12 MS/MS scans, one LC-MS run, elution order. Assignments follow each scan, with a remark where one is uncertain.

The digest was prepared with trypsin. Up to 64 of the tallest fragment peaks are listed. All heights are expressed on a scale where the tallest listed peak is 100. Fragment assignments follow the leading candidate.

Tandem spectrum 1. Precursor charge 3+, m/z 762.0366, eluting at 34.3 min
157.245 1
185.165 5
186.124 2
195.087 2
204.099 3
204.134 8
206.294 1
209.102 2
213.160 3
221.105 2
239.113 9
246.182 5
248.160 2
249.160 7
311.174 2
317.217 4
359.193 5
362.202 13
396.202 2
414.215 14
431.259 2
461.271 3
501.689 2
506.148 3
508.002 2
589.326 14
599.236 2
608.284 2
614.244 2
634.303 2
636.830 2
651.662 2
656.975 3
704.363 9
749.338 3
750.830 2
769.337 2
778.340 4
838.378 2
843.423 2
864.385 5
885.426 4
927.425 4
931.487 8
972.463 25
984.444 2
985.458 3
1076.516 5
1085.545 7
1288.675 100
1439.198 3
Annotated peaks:
* 246.18 = y2
* 249.16 = a2
* 317.22 = y3
* 396.20 = b3-18
* 414.22 = b3
* 431.26 = y4
* 634.30 = b5-18
* 838.38 = y7
* 885.43 = y15(2+)
* 927.43 = b15(2+)
* 984.44 = b16(2+)
Best match: YIHTHAAMLHRDDYENAVK (0.90)

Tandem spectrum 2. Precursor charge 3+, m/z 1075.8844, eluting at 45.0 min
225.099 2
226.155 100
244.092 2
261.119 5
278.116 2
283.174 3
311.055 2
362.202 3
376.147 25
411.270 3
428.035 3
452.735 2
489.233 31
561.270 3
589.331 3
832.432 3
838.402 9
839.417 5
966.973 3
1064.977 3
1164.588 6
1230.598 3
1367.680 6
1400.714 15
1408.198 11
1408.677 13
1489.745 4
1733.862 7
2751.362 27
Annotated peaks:
* 244.09 = y2-17
* 261.12 = y2
* 283.17 = b3
* 411.27 = b4
* 838.40 = y7
* 1400.71 = y12
* 1408.20 = y24(2+)
* 1733.86 = y15-64
* 2751.36 = y24-64
Best match: GKPKPDYLISTEVSM[Oxidation]YHVRAVKQGTYNQ (0.60); alternatively something unlisted (0.40)

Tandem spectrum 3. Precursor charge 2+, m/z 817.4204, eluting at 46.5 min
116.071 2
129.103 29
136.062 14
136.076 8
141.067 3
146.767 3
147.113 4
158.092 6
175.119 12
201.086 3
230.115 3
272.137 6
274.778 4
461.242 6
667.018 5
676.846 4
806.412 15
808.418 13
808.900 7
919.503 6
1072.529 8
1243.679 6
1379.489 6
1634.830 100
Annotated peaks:
* 158.09 = y1-17
* 175.12 = y1
* 201.09 = b2
* 272.14 = y3-17
* 461.24 = y5
* 806.41 = y8
* 808.42 = precursor-18(2+)
* 808.90 = precursor-17(2+)
* 919.50 = y9
Best match: EATQERIMTLATGGR (0.90)

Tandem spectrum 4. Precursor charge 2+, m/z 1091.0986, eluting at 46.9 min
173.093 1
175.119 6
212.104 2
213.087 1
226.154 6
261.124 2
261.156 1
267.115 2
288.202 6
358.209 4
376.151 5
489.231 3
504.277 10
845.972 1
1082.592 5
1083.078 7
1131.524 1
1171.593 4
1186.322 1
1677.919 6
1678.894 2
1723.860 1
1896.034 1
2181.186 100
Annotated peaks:
* 175.12 = y1
* 288.20 = y2
* 504.28 = y4
* 1082.59 = precursor-17(2+)
* 1171.59 = y11
* 1677.92 = b15
* 2181.19 = precursor
Best match: RLQKLLEESPSPALDSEIR (0.60); alternatively something unlisted (0.40)

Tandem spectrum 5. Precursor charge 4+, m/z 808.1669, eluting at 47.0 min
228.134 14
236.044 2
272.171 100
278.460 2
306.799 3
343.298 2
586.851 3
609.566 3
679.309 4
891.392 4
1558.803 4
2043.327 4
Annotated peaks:
* 228.13 = b2
* 272.17 = y2
* 679.31 = y5
* 891.39 = y7
* 1558.80 = y28(2+)
Best match: INVNTENQISSAKAVRETLAAKPDEYDPR (0.60); alternatively something unlisted (0.40)

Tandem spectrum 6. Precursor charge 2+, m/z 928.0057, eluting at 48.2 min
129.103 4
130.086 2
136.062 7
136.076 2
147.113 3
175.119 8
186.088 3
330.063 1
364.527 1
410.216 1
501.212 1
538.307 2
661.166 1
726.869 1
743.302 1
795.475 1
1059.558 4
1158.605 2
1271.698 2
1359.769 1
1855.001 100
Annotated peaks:
* 175.12 = y1
* 186.09 = b2
* 1158.61 = y12
* 1271.70 = y13
* 1855.00 = precursor
Best match: ANIERLVGGAGEETIVAR (0.90)

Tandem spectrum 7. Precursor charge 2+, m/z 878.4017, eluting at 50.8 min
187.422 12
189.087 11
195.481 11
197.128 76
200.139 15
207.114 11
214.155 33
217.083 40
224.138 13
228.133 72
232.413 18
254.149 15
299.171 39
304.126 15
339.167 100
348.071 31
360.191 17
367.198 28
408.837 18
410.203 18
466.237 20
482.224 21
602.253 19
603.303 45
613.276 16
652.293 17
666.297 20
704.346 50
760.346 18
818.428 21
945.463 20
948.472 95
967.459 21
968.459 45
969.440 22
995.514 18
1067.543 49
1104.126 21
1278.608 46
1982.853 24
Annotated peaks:
* 189.09 = a2
* 217.08 = b2
* 466.24 = y3
* 603.30 = y4
* 704.35 = y5
* 948.47 = y7
* 1278.61 = y10
Best match: SENFGC[Carbamidomethyl]LMITHYQR (0.90)

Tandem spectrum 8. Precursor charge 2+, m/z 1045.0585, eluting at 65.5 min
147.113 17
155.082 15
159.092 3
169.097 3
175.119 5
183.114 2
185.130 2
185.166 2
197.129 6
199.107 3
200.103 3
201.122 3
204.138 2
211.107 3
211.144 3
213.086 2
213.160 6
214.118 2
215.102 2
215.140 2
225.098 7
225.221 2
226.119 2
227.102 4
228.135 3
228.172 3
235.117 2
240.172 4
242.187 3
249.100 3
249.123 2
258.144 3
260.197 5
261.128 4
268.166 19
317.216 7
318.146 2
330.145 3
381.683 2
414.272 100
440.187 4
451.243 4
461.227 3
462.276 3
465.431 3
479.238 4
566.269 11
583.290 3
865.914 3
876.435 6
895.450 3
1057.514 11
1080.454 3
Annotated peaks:
* 147.11 = y1
* 155.08 = int(PG)
* 183.11 = int(SL-18)
* 200.10 = int(AQ)
* 201.12 = int(SL)
* 211.14 = int(IP)
* 214.12 = b3
* 225.10 = int(HS)
* 242.19 = y2-18
* 249.12 = int(FT)
* 260.20 = y2
* 268.17 = int(IPG)
* 317.22 = y3
* 414.27 = y4
* 440.19 = int(HSQS)
* 451.24 = a5
* 461.23 = b5-18
* 479.24 = b5
* 566.27 = b6
* 876.44 = b9-18
* 1057.51 = b10
Best match: AAAQHSQSLYGLFTSIPGLK (0.90)

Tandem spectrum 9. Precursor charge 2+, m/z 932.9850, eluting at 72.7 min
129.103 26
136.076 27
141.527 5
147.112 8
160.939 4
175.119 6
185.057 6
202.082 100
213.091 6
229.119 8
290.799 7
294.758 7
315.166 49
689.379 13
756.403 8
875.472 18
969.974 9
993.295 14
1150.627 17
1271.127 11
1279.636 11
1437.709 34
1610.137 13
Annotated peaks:
* 175.12 = y1
* 185.06 = b2-17
* 202.08 = b2
* 315.17 = b3
* 689.38 = y5
* 875.47 = y7
* 1279.64 = y10
* 1437.71 = y12
Best match: SNILGTEFQSVLQC[Carbamidomethyl]IR (0.90)

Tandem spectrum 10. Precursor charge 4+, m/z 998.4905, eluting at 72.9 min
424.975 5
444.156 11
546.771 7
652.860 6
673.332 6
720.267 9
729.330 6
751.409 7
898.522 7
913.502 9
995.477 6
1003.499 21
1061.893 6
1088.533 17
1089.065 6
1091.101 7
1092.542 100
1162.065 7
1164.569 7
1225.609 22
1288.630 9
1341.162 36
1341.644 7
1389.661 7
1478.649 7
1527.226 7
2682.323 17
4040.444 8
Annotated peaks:
* 444.16 = int(PC[Carbamidomethyl]AD)
* 546.77 = y9(2+)
* 720.27 = int(PC[Carbamidomethyl]ADFE)
* 898.52 = b8
* 995.48 = y8
* 1003.50 = b18(2+)
* 1088.53 = b20(2+)
* 1092.54 = y9
* 1162.07 = b21(2+)
* 1225.61 = b23-17(2+)
* 1341.16 = b25(2+)
Best match: VRDVILAMTSSTDSQMNRVAFGSVDFAPC[Carbamidomethyl]ADFELLK (0.60); alternatively something unlisted (0.40)

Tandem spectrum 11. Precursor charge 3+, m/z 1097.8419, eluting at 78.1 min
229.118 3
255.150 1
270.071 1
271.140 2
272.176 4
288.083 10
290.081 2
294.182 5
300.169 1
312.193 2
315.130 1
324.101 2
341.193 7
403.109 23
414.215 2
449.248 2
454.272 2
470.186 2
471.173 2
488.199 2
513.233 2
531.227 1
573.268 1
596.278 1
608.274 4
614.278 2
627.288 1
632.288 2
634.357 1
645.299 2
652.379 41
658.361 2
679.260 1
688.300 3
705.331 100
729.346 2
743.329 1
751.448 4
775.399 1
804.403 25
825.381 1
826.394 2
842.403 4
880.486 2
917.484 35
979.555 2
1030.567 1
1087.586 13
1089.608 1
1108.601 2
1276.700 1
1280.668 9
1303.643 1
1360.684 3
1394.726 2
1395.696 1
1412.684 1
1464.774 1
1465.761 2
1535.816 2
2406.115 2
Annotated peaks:
* 270.07 = b3-18
* 271.14 = int(AQA)
* 288.08 = b3
* 294.18 = int(PLT-18)
* 312.19 = int(PLT)
* 341.19 = y3
* 403.11 = b4
* 449.25 = int(PTLH)
* 454.27 = y4
* 652.38 = y6
* 658.36 = int(PLTFAQ)
* 679.26 = b6
* 751.45 = y7
* 880.49 = y8
* 979.56 = y9
* 1108.60 = y10
* 1280.67 = y12
* 1464.77 = y14
* 1535.82 = y15
Best match: DGDDIYC[Carbamidomethyl]EMPLTFAQAALGDEVEVPTLHGK (0.90)

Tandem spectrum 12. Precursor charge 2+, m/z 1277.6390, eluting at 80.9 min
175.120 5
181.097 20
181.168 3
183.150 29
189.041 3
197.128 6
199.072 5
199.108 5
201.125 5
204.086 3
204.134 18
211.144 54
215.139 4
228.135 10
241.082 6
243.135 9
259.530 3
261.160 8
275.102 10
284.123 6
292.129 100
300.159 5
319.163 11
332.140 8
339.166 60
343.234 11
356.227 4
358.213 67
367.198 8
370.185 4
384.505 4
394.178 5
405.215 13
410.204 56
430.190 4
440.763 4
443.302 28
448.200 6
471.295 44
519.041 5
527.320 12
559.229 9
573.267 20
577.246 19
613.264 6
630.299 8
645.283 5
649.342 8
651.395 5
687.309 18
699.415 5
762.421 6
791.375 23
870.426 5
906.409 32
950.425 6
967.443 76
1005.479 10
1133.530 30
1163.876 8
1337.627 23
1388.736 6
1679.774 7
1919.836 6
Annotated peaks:
* 204.13 = y2
* 228.14 = int(GAV)
* 275.10 = b2-17
* 292.13 = b2
* 319.16 = y3
* 358.21 = int(PLF)
* 405.22 = b3
* 430.19 = y4-18
* 448.20 = y4
* 471.30 = int(IPLF)
* 559.23 = y5-18
* 577.25 = y5
* 762.42 = b6
* 791.38 = y7
* 906.41 = y8
* 1005.48 = y9
* 1133.53 = y11
* 1337.63 = y13
* 1679.77 = y16
Best match: YQIPLFIVENGFGAVDTLEEDGK (0.99)